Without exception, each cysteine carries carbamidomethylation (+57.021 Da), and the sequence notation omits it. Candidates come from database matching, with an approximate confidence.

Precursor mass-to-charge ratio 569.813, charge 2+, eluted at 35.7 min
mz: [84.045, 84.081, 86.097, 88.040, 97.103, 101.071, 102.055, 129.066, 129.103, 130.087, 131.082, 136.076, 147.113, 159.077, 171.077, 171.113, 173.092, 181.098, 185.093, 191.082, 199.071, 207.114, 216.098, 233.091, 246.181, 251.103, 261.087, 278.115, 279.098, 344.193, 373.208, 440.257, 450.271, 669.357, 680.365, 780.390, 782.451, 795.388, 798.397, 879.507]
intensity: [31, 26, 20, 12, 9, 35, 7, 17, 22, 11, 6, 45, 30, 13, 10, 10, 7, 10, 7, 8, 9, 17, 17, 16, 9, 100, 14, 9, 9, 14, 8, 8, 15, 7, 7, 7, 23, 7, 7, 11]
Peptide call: SATPPSSITAAK(+8), probability 40%; other, probability 60%
Precursor neutral mass: 1137.611 Da
Annotated peaks:
m/z 782.451: y8
m/z 86.097: L/I immonium
m/z 159.077: b2
m/z 879.507: y9
m/z 440.257: y9^2
m/z 131.082: a2

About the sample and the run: Cleaved with trypsin. The mass spectrometer used was Q Exactive Plus, with HCD as the fragmentation method.